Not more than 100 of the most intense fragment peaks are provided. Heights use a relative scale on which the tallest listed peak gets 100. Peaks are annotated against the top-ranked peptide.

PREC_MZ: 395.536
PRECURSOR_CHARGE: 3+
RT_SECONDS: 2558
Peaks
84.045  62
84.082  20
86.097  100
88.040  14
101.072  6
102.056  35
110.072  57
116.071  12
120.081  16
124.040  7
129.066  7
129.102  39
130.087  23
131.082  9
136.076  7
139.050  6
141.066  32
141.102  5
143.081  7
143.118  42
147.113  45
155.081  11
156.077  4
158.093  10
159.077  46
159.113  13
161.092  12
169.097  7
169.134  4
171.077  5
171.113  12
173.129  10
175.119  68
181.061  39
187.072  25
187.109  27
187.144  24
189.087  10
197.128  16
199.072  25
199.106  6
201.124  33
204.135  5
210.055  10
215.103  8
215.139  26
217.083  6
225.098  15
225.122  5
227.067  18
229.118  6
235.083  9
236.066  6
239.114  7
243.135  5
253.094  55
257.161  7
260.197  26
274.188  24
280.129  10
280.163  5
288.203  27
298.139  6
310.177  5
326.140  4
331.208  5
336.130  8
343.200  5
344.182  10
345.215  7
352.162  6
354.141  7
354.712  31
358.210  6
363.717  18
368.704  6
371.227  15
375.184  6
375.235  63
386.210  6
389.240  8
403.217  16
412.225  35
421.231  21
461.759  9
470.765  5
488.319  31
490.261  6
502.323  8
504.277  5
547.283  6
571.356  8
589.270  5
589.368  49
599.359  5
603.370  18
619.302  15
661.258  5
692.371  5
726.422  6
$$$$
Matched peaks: 84.05 is E-H2O immonium; 86.10 is L/I immonium; 88.04 is D immonium; 102.06 is a1; 110.07 is H immonium; 158.09 is y1-NH3; 175.12 is y1; 217.08 is a2; 227.07 is b2-H2O; 257.16 is y2-NH3; 274.19 is y2; 336.13 is int DHT-H2O; 352.16 is int VDH; 354.14 is int DHT; 354.71 is y6-H2O++; 358.21 is y3-NH3; 363.72 is y6++; 375.24 is y3; 412.23 is y7-H2O++; 421.23 is y7++; 461.76 is y8-H2O++; 470.77 is y8++; 488.32 is y4; 571.36 is y5-H2O; 589.37 is y5; 726.42 is y6
Call: EDVDHTITVR, probability 99%
Modified residues: none
Molecular formula: C49H81N15O19
Matched intensity: 41%
Bond coverage: 8 of 9
Source protein: Calponin-homology (CH) domain-containing protein (fln-2, D0VWL6)
Organism: Caenorhabditis elegans
Residues the ladder does not order: E1-D2

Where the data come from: Species listed for the study: Caenorhabditis elegans and Homo sapiens. Protease: trypsin. Acquisition details: instrument Q Exactive HF, fragmentation HCD.